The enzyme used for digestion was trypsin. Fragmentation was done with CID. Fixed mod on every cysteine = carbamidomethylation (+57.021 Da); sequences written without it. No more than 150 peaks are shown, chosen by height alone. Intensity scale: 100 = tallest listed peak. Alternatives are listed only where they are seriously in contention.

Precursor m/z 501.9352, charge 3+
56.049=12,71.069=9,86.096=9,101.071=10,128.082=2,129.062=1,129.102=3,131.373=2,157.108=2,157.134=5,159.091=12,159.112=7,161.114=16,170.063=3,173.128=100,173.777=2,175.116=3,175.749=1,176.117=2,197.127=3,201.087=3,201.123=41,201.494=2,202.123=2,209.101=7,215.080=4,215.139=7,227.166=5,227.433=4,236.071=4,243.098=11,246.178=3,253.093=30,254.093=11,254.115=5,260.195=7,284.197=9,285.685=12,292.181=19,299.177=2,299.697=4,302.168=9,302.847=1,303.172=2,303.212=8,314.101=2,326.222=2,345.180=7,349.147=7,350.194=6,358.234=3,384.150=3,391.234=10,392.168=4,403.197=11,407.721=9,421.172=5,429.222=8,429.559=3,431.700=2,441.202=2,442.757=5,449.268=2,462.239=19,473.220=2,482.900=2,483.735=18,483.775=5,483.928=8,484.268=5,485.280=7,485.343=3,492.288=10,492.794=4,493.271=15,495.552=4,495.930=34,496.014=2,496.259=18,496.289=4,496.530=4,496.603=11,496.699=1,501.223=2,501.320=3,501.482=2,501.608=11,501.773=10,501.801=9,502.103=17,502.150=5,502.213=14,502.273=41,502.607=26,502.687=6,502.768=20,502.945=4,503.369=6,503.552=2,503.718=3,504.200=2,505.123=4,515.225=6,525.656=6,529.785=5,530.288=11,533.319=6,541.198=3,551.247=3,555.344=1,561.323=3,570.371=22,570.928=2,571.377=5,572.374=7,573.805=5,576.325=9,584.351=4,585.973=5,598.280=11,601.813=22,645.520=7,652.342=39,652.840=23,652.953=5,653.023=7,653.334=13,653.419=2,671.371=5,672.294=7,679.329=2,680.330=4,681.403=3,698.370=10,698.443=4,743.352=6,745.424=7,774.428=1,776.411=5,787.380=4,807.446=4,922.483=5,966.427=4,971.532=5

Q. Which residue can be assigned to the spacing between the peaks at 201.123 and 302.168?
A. That is a gap of 101.045, so it matches threonine (T) (residue mass 101.048).

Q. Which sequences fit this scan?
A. SLTGSSSWQPAVKR, probability 99%

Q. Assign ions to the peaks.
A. 86.096 (immonium L/I), 101.071 (immonium Q), 157.108 (y1-H2O), 159.091 (immonium W), 173.128 (a2), 175.116 (y1), 201.123 (b2), 285.685 (y5^2+), 302.168 (b3), 303.172 (b3 isotope), 303.212 (y2), 442.757 (y7^2+), 495.930 (precursor-H2O^3+), 529.785 (y9^2+), 570.371 (y5), 571.377 (y5 isotope), 601.813 (y11^2+), 652.342 (y12^2+), 652.840 (y12^2+ isotope), 681.403 (y6-NH3), 698.443 (y6), 971.532 (y8)

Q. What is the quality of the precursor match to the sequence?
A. The calculated m/z is 501.9353, so the error is -0.2 ppm.

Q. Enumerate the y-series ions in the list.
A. y1, y2, y5, y6, y7, y8, y9, y11 and y12.